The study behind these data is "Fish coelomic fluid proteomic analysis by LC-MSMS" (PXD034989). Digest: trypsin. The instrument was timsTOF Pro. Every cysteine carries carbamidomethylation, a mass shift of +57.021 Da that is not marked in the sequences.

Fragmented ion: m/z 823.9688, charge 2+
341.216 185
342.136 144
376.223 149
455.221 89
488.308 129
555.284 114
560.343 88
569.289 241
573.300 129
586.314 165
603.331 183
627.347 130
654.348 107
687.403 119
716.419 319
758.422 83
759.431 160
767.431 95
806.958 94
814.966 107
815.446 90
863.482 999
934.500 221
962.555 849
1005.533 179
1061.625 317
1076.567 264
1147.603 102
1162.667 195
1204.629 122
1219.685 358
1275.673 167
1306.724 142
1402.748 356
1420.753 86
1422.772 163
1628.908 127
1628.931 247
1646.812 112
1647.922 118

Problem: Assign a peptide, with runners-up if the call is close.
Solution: {"ILNSGTVVFLDLVEK": 0.99}

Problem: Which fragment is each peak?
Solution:
| m/z | ion |
|---|---|
| 488.31 | y4 |
| 603.33 | y5 +D |
| 716.42 | y6 +L |
| 863.48 | y7 +F |
| 962.56 | y8 +V |
| 1061.63 | y9 +V |
| 1162.67 | y10 +T |
| 1219.69 | y11 +G |
| 1306.72 | y12 +S |
| 1420.75 | y13 +N |
| 767.43 | y14²⁺ +L |
| 341.22 | b3 +ILN |
| 586.31 | b6 +SGT |
| 1402.75 | y13-H2O |
| 758.42 | y14-H2O²⁺ |
| 569.29 | b6-NH3 |
| 814.97 | p-H2O²⁺ |
| 815.45 | p-NH3²⁺ |

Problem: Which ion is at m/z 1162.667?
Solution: The ion y10 accounts for m/z 1162.667: the last 10 residues (TVVFLDLVEK), charge 1+.